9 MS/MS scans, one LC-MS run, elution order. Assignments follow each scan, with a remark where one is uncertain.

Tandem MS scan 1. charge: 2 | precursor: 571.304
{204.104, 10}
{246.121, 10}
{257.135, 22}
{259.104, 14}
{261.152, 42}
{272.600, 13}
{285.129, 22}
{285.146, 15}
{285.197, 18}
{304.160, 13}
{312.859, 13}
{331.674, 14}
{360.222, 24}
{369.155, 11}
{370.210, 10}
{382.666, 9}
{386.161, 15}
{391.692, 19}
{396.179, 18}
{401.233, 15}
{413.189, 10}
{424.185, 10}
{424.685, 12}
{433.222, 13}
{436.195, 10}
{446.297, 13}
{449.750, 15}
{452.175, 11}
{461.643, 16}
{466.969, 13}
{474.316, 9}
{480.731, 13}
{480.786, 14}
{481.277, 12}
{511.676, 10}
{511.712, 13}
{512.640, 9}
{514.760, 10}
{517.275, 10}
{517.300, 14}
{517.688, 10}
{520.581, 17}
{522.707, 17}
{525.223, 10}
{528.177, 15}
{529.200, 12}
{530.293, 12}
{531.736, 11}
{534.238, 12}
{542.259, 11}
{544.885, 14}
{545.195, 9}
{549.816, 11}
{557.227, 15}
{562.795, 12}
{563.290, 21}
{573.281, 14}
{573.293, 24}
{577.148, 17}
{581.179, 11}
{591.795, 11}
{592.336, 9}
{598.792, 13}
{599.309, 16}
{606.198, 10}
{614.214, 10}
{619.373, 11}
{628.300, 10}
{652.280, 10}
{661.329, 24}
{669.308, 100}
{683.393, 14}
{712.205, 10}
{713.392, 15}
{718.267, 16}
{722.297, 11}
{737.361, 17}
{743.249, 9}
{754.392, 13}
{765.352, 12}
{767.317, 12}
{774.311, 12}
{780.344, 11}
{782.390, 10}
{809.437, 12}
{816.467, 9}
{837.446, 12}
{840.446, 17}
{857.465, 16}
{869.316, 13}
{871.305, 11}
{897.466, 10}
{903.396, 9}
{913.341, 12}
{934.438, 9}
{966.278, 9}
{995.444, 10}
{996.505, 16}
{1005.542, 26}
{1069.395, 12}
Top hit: HFQQQLVNK - 95%
Identified fragments:
669.308	b5
261.152	y2
360.222	y3
257.135	a2
285.129	b2
391.692	b6^2+
840.446	y7-17
857.465	y7
754.392	a6
562.795	p-17^2+
765.352	b6-17
782.390	b6
413.189	b3
652.280	b5-17

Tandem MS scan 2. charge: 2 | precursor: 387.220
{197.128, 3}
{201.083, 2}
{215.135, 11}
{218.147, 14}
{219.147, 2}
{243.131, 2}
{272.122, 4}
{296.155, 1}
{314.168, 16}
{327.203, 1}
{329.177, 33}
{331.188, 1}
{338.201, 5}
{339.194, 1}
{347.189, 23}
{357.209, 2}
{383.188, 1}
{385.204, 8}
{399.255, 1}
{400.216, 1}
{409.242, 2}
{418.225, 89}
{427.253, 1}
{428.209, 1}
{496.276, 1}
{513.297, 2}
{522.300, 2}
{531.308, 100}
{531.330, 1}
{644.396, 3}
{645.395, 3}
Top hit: EILAEAK - 99%
Identified fragments:
531.308	y5
418.225	y4
329.177	y3-18
347.189	y3
314.168	LAE internal
218.147	y2
215.135	a2
385.204	LAEA internal
338.201	b3-18
272.122	AEA internal
644.396	y6
513.297	y5-18
201.083	AE internal
243.131	b2
409.242	b4-18
400.216	y4-18
399.255	a4
296.155	LAE-18 internal
427.253	b4

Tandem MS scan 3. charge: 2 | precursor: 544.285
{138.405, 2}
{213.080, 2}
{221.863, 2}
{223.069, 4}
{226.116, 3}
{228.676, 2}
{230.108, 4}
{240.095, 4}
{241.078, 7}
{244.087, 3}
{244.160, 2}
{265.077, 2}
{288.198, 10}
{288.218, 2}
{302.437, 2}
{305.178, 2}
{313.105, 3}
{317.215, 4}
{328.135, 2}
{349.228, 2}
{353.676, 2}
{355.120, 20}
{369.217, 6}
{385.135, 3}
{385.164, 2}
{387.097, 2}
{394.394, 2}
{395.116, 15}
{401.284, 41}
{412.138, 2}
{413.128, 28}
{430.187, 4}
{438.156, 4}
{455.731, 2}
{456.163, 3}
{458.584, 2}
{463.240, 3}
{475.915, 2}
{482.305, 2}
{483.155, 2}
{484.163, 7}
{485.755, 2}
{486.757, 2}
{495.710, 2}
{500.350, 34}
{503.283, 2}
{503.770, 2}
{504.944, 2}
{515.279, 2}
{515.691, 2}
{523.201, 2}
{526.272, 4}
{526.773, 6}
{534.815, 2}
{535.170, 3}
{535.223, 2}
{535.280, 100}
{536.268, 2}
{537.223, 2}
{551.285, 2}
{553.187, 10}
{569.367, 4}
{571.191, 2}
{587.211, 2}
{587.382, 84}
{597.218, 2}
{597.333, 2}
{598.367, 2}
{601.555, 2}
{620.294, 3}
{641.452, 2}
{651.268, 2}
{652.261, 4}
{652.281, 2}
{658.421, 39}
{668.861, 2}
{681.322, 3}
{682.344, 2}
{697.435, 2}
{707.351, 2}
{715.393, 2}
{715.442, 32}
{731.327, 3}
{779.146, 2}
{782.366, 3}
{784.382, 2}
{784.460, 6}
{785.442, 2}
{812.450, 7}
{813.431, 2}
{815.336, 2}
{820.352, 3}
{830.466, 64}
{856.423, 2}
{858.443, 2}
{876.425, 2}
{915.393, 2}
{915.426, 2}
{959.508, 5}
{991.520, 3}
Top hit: none found

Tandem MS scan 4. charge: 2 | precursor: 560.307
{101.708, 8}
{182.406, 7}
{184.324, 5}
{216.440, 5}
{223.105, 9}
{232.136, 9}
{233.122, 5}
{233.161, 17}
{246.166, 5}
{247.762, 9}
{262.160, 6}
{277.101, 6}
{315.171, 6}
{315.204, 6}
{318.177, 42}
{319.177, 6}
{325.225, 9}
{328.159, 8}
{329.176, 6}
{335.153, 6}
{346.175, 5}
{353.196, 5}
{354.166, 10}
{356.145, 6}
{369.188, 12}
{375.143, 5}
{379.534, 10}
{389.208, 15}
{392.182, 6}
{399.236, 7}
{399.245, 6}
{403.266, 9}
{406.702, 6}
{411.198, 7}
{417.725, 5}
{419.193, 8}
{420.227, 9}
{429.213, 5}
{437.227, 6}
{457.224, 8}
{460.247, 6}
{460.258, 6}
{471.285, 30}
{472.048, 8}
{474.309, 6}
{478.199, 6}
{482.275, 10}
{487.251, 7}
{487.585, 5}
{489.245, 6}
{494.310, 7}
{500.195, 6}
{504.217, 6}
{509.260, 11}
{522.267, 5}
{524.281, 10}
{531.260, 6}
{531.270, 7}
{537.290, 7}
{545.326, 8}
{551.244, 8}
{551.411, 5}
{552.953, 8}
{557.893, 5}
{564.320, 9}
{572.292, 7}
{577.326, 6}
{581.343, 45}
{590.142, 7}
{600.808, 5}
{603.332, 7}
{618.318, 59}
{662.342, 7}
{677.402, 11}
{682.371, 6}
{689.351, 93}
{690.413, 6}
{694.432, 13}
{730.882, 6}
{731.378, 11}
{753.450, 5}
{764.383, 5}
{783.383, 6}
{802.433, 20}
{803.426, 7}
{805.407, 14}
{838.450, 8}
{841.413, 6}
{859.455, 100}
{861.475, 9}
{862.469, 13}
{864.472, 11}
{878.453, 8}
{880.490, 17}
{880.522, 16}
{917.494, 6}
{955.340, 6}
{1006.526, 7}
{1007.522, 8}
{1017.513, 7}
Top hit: LFGLASAAVDR - 99%
Identified fragments:
859.455	y9
689.351	y7
618.318	y6
318.177	b3
802.433	y8
233.161	a2
389.208	y3
1007.522	y10 13C
1006.526	y10
460.247	y4
329.176	GLAS internal

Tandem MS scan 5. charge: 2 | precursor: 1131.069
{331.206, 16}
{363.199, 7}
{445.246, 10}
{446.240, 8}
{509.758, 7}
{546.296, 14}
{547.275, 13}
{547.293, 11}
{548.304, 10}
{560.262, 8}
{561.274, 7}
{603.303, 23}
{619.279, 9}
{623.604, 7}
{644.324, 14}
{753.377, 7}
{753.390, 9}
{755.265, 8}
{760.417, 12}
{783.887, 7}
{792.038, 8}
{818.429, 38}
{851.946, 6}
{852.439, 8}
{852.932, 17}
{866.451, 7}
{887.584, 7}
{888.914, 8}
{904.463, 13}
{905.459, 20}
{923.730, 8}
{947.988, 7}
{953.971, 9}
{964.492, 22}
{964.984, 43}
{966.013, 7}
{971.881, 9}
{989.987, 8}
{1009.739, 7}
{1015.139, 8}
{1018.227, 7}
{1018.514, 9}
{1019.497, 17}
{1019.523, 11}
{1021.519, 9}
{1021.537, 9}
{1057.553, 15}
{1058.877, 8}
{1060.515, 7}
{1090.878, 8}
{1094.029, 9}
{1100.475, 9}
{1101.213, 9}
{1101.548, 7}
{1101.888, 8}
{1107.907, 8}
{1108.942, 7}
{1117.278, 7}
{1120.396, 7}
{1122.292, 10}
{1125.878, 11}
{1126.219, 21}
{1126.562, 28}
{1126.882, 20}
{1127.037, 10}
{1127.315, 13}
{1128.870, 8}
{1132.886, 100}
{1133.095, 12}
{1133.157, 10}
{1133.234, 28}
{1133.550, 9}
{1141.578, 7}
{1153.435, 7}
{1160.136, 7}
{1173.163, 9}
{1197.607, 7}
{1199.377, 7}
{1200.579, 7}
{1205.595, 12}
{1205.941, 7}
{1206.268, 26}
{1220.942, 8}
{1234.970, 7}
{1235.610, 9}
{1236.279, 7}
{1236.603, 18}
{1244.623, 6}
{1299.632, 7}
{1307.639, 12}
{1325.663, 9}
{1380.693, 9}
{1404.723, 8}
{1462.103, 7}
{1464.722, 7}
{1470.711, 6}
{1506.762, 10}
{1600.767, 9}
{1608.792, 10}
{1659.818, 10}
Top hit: GYLPEPVTVTWNSGTLTNGVR - 90%
Identified fragments:
964.492	y18^2+
331.206	y3
1057.553	b10
644.324	y12-18^2+
546.296	y5
904.463	y9
760.417	y7
445.246	y4
1094.029	y20-17^2+
1018.514	y10
753.390	y14^2+
1404.723	y13
560.262	b5
509.758	y10^2+

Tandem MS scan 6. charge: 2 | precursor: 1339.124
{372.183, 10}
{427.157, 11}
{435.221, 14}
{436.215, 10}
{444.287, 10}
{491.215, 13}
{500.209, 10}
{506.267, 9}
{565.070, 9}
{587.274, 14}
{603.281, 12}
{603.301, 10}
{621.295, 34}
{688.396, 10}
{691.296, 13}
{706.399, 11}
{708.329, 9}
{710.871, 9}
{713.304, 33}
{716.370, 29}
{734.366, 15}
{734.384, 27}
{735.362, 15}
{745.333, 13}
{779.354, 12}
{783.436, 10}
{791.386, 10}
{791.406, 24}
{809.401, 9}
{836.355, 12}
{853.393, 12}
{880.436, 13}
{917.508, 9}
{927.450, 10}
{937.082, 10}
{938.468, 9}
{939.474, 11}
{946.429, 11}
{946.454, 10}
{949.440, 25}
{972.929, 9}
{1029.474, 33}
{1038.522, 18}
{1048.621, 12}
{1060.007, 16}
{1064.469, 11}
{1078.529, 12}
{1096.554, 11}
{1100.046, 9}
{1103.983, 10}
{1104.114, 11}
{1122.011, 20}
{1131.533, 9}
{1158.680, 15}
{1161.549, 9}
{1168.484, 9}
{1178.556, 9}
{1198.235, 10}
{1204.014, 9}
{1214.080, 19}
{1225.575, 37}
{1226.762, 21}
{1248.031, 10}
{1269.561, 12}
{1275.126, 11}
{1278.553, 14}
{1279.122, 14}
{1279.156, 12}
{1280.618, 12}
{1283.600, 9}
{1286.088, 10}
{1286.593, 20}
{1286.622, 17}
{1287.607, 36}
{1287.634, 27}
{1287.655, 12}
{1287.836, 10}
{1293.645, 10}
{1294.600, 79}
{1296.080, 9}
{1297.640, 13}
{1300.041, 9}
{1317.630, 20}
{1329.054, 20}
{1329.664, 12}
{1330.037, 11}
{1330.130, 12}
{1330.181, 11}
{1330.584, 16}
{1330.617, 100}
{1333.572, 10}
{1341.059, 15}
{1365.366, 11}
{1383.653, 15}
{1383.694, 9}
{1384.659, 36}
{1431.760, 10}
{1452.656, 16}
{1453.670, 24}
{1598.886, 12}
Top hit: SYLAWIGFSAEGTPC[Carbamidomethyl]YVDSEGIVR - 90%
Identified fragments:
1330.617	p-17^2+
1294.600	y11
1225.575	b11
621.295	b5
716.370	b6-18
734.384	b6
791.406	b7
1453.670	y13 13C
1122.011	y20^2+
1214.080	y22^2+
1286.622	y23-18^2+
1452.656	y13
1383.653	b13
435.221	b4
1078.529	b10-18
1330.130	p-18^2+
1096.554	b10
939.474	b8 13C
603.301	b5-18
444.287	y4
938.468	b8

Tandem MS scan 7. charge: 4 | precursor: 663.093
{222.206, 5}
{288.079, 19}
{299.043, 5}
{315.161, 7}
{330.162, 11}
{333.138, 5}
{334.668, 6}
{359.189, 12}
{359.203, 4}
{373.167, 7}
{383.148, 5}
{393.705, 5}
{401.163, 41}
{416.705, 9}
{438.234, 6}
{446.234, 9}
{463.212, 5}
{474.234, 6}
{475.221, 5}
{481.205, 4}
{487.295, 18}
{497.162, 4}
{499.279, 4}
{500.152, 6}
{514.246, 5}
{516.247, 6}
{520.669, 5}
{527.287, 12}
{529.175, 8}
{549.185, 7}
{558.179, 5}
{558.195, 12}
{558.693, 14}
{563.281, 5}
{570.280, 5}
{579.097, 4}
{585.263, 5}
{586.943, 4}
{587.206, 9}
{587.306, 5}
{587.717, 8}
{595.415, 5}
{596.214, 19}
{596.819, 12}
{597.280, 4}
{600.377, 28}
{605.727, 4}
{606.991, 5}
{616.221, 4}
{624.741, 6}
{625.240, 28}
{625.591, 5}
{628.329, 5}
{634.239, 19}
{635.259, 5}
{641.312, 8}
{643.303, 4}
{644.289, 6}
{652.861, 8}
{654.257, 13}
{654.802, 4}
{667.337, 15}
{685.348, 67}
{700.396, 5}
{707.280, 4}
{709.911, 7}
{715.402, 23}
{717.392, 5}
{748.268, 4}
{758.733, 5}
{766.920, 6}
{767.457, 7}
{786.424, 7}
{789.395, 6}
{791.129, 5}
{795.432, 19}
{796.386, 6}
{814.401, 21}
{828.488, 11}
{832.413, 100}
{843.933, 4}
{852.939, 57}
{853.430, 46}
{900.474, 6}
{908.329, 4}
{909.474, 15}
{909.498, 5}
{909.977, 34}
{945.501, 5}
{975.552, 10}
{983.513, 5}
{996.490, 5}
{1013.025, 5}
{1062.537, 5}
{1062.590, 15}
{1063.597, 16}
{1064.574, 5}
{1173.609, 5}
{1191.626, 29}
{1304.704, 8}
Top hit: KTEPATGFIDGDLIESFLDISRPK - 99%
Identified fragments:
832.413	b8
685.348	b7
852.939	y15^2+
401.163	IDGD internal
1191.626	y10
600.377	y5
715.402	y6
814.401	b8-18
795.432	y14^2+
288.079	DGD internal
487.295	y4
1063.597	y9 13C
1062.590	y9
909.474	y16^2+
667.337	b7-18
527.287	b5
359.189	b3
330.162	IES internal
828.488	y7
975.552	y8
416.705	b8^2+
1304.704	y11
652.861	y11^2+
786.424	y14-18^2+
334.668	b7-17^2+
438.234	b4-18
900.474	y16-18^2+
474.234	PATGF internal
766.920	y13^2+
628.329	b6
945.501	b9
587.306	y10-18^2+
463.212	SFLD internal
1173.609	y10-18
700.396	y12-18^2+
843.933	y15-18^2+

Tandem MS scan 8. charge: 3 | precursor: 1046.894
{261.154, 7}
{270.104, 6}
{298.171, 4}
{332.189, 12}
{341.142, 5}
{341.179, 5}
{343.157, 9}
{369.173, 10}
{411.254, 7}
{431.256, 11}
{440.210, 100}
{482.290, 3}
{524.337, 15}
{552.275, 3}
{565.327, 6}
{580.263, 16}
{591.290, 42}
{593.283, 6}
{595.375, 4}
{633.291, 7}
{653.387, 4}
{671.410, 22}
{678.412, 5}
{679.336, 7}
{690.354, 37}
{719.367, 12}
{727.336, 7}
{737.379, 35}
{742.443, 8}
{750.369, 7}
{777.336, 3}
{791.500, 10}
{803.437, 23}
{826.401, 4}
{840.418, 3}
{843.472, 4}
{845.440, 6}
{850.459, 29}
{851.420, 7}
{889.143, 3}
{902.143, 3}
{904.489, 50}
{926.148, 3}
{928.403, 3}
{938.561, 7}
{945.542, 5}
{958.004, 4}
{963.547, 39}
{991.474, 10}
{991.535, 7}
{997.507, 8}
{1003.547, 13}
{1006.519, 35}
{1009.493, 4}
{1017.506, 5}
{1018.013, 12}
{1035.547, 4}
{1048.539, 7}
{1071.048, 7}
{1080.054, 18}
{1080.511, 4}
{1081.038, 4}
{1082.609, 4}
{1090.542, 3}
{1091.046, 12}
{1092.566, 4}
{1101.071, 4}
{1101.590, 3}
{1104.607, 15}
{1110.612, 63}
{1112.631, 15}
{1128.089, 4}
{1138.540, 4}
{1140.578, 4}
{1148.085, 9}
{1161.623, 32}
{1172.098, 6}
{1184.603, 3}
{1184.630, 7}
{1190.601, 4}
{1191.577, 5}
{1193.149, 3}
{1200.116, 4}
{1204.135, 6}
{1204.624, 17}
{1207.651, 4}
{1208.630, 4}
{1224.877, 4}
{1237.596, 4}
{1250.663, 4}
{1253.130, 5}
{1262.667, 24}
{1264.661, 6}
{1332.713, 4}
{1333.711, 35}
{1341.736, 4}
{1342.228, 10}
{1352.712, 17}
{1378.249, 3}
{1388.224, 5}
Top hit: not identified

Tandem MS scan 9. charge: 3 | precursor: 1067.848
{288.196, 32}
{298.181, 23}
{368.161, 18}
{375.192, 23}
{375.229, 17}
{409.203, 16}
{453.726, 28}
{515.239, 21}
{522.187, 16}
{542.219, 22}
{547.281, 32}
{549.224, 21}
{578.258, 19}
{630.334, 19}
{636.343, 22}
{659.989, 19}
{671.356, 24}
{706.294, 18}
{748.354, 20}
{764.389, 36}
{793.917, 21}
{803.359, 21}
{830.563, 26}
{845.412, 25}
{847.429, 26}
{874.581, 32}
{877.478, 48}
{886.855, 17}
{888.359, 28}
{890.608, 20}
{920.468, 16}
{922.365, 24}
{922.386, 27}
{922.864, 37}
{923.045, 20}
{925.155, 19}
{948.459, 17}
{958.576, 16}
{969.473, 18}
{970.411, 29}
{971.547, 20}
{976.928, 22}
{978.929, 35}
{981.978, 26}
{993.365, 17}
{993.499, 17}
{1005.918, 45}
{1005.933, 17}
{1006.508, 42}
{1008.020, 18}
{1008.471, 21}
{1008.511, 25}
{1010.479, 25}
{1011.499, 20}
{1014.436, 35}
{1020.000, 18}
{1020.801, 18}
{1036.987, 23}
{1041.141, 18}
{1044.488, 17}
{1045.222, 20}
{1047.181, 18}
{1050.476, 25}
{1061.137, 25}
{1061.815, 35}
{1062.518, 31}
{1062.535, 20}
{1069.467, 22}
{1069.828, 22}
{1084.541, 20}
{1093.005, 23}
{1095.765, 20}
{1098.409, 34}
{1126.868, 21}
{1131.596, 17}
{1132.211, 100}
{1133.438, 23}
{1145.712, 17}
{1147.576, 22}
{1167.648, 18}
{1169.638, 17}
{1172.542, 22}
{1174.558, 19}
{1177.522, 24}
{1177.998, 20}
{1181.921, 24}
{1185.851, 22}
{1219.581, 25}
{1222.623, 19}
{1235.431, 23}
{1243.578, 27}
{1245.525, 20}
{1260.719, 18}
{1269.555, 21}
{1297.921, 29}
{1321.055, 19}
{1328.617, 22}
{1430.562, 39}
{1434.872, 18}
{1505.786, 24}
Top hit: LHPDLQSNLLQVDSEFTEEEIEFLEAR - 55%
Identified fragments:
877.478	y7
1006.508	y8
764.389	y6
1219.581	b21^2+
845.412	b15^2+
671.356	b12-17^2+
375.192	y3
748.354	y12-17^2+
630.334	b11^2+
969.473	b17^2+
1131.596	b10

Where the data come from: Species of origin: Homo sapiens. Proteins were proteolysed with trypsin.